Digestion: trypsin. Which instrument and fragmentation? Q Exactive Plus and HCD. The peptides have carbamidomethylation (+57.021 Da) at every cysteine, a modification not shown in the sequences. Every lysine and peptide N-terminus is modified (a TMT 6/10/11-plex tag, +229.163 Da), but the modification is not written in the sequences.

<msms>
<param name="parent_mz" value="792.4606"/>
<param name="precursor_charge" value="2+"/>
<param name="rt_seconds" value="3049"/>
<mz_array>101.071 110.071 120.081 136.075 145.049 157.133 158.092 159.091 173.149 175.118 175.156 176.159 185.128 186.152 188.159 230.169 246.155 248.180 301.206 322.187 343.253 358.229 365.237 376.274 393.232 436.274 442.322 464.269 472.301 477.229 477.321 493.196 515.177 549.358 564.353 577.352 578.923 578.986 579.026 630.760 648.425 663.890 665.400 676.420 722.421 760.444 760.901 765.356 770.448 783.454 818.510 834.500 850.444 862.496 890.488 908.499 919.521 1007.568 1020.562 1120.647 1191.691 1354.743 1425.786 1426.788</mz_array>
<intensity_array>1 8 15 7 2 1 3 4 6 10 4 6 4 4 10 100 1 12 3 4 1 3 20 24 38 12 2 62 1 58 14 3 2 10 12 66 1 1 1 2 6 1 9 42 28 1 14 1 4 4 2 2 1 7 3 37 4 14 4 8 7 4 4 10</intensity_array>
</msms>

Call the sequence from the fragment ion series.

Precursor m/z = 792.4606, charge = 2+, neutral mass = 1582.907 Da.

y series, read from the C-terminus, beginning at water plus a proton (19.018):
y1 376.274: +357.256 = K(+229.16)
y2 477.321: +101.047 = T
y3 564.353: +87.032 = S
y4 665.400: +101.047 = T
y5 722.421: +57.021 = G
y6 908.499: +186.078 = W
y7 1007.568: +99.069 = V
y8 1120.647: +113.079 = L/I
y9 1191.691: +71.044 = A
The whole peptide (MH+) lies 392.22 above the last y ion, matching Y with the terminal +229.16

The b series is read from the N-terminus and starts from a proton (1.007):
b1 393.232: +392.225 = Y with the terminal +229.16
b2 464.269: +71.037 = A
b3 577.352: +113.083 = L/I
b4 676.420: +99.068 = V
b5 862.496: +186.076 = W
b6 919.521: +57.025 = G
b7 1020.562: +101.041 = T
Last b -> MH+ - H2O (whole peptide): 545.34 = unidentified residues

For the matched peptide, YALVWGTSTK, the calculated mass is 1582.912 Da. Caveat: nothing in these steps tells L from I.

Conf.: 99%
Peak assignments:
immonium Y	136.075
int AL-CO	157.133
immonium W	159.091
int AL	185.128
cleaved tag	230.169
a1	365.237
y1	376.274
b1	393.232
a2	436.274
b2	464.269
y2	477.321
a3	549.358
y3	564.353
b3	577.352
a4	648.425
y4	665.400
b4	676.420
y5	722.421
prec-H2O++	783.454
a5	834.500
b5	862.496
y6-H2O	890.488
y6	908.499
b6	919.521
y7	1007.568
b7	1020.562
y8	1120.647
y9	1191.691